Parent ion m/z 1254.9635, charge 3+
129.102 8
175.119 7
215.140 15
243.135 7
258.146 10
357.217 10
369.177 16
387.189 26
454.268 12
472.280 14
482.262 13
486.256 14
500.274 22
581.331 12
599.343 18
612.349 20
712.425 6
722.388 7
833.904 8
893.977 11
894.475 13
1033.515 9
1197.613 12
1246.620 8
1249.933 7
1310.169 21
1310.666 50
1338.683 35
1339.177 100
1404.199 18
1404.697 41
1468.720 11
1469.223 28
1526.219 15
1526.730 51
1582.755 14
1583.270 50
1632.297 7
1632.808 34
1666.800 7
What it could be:
  EISGIVLDEMGPESLQYDITEGYPPLRQQISER	low
  EISGLVLDEMGPESLQYDITEGYPPLRQQISER	low
Peaks accounted for (best match): 175.12 [y1], 612.35 [y10²⁺], 722.39 [y12²⁺], 893.98 [y15²⁺], 1310.17 [y22²⁺], 1338.68 [y23²⁺], 1404.20 [y24²⁺], 1468.72 [y25²⁺], 1526.22 [y26²⁺], 1582.76 [y27²⁺], 1632.30 [y28²⁺], 243.14 [b2], 387.19 [b4], 500.27 [b5], 599.34 [b6], 712.43 [b7], 369.18 [b4-H2O], 482.26 [b5-H2O], 581.33 [b6-H2O], 215.14 [a2], 472.28 [a5], 258.15 [internal ISG], 357.22 [internal SGIV], 894.48 [y15²⁺ iso1], 1310.67 [y22²⁺ iso1], 1339.18 [y23²⁺ iso1], 1404.70 [y24²⁺ iso1], 1469.22 [y25²⁺ iso1], 1526.73 [y26²⁺ iso1]

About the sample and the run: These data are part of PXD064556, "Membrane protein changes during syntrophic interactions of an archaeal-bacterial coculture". Species listed for the study: Nitratidesulfovibrio vulgaris str. Hildenborough and Methanococcus maripaludis S2. Stationary-phase cells pelleted, washed, sonicated in Tris; 100 µg protein reduced, alkylated and trypsin-digested by protein aggregation capture; peptides analysed by EASY nanoLC1000 with Orbitrap Exploris 480 MS/MS, label-free. The sample: treatment: monoculture; material: whole cells; medium: CCMA medium, anaerobic, 37 °C; time: stationary phase. Digest: trypsin. The measurements used Orbitrap Exploris 480 as the mass spectrometer and HCD for fragmentation.